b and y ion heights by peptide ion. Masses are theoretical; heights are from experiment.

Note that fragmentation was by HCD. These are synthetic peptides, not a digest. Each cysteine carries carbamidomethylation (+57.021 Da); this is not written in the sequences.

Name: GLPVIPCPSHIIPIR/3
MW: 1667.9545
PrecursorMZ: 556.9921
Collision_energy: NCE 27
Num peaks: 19
171.113 3 b2
175.119 2 y1
268.166 2 b3
367.234 3 b4
374.745 2 y6++
385.256 4 y3
466.787 4 y8++
480.318 2 b5
498.340 3 y4
546.803 4 y9++
595.329 100 y10++
611.424 3 y5
642.860 1 b12++
651.871 44 y11++
701.405 6 y12++
748.483 1 y6
749.932 12 y13++
932.568 11 y8
1189.651 8 y10

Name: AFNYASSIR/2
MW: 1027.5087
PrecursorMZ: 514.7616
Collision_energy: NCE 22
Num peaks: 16
175.119 4 y1
219.113 43 b2
288.203 2 y2
333.156 32 b3
348.687 1 y6++
375.235 9 y3
405.709 20 y7++
462.267 39 y4
479.243 12 y8++
496.219 13 b4
533.304 75 y5
567.256 6 b5
654.288 2 b6
696.367 46 y6
810.410 100 y7
957.479 1 y8

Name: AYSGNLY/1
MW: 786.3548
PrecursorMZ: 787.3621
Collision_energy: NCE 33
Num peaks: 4
235.108 100 b2
295.165 73 y2
493.204 59 b5
606.288 75 b6

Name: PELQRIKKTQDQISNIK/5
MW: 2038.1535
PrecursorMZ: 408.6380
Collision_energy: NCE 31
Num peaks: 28
147.113 65 y1
227.103 26 b2
231.140 2 y4++
260.197 30 y2
287.682 1 y5++
312.677 6 b5++
331.878 2 b8+++
340.187 7 b3
365.561 2 b9+++
369.219 2 b6++
374.240 36 y3
408.247 23 b10+++
433.266 5 b7++
434.917 12 y11+++
446.589 44 b11+++
461.272 100 y4
489.276 70 b12+++
497.314 5 b8++
526.970 2 b13+++
547.838 8 b9++
574.356 6 y5
611.867 23 b10++
624.346 4 b5
651.872 4 y11++
669.380 12 b11++
733.410 9 b12++
737.430 3 b6
865.525 4 b7

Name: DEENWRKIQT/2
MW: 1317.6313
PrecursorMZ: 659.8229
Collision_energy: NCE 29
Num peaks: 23
120.066 8 y1
245.077 92 b2
248.124 55 y2
361.208 7 y3
374.119 30 b3
416.245 2 y6++
473.267 43 y7++
479.723 7 b7++
488.162 17 b4
489.303 11 y4
536.265 46 b8++
537.788 67 y8++
600.294 100 b9++
602.309 82 y9++
645.404 29 y5
674.242 6 b5
830.343 27 b6
831.484 26 y6
945.526 31 y7
958.438 55 b7
1071.522 67 b8
1074.569 26 y8
1199.580 2 b9

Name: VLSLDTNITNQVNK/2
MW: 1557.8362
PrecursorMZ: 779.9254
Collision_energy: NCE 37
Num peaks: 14
147.113 18 y1
213.160 100 b2
261.156 72 y2
300.192 55 b3
360.224 29 y3
488.283 26 y4
602.326 37 y5
703.373 81 y6
816.457 32 y7
930.500 24 y8
1031.548 38 y9
1146.575 38 y10
1259.659 12 y11
1346.691 29 y12

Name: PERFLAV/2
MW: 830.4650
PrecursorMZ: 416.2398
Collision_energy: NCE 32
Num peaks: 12
118.086 70 y1
189.123 43 y2
227.103 6 b2
265.640 31 b4++
322.182 42 b5++
357.700 15 b6++
383.204 56 b3
530.272 68 b4
605.377 29 y5
643.356 100 b5
714.393 74 b6
734.420 79 y6

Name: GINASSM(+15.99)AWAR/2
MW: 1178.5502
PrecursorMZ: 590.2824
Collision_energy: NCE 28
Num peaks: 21
171.113 23 b2
175.119 14 y1
246.156 19 y2
285.156 50 b3
356.193 16 b4
369.174 3 y6++
412.690 4 y7++
432.235 14 y3
443.225 5 b5
448.208 4 y8++
503.272 17 y4
505.230 20 y9++
530.257 1 b6
650.308 16 y5
677.292 1 b7
737.340 54 y6
748.329 2 b8
824.372 100 y7
895.409 42 y8
1005.446 1 b10
1009.452 45 y9

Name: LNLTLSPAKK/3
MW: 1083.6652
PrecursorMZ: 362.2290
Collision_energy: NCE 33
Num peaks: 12
147.113 100 y1
222.152 14 y4++
228.134 37 b2
275.208 32 y2
341.218 11 b3
346.245 12 y3
442.266 6 b4
443.298 60 y4
530.330 34 y5
643.414 18 y6
744.461 15 y7
857.545 3 y8